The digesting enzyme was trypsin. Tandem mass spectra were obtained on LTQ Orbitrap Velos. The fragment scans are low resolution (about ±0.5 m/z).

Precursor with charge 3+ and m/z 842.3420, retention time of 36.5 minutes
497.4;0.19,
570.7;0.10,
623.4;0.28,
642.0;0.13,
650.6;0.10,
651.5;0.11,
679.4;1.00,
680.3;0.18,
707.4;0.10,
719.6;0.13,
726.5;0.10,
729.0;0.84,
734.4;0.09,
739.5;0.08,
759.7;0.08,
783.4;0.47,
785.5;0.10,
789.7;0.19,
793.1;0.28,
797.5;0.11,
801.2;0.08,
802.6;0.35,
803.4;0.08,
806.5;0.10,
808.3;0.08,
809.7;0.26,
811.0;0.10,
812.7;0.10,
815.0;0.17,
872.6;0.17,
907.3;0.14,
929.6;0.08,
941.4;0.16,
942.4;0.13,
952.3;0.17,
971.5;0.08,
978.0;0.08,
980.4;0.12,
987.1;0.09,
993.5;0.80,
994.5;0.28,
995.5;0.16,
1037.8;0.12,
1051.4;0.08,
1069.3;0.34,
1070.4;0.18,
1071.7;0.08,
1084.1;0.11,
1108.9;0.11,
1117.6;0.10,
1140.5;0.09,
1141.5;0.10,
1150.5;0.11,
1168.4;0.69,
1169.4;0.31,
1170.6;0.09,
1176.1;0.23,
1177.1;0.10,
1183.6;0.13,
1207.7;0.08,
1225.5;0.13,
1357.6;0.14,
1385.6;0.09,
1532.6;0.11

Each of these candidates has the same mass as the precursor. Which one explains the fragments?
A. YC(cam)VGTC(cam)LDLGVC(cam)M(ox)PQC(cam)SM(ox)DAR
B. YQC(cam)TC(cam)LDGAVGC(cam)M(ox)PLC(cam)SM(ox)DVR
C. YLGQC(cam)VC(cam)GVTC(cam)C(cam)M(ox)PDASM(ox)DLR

It is B, YQC(cam)TC(cam)LDGAVGC(cam)M(ox)PLC(cam)SM(ox)DVR.

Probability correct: 99%
What each peak is: 679.4: y11++ | 729.0: y12++ | 993.5: y8 | 1168.4: b10 | 783.4: y6 | 1069.3: b9 or b18++ | 1169.4: b10 isotope | 994.5: y8 isotope | 793.1: y14++ | 623.4: y5 | 1176.1: b20++ | 497.4: y8++ | 952.3: b16++ | 941.4: b7 | 1357.6: y11 | 907.3: y16++ | 1225.5: b11 | 980.4: b8-H2O | 1037.8: y18++ | 1150.5: b10-H2O | 1532.6: b13 | 806.5: b14-H2O++ | 1117.6: y19++ or b19-H2O++ | 987.1: y17++ | 1140.5: y9 | 1385.6: b12 | 808.3: b6-H2O | 978.0: y17-H2O++ | 1207.7: b11-H2O | 1051.4: b9-H2O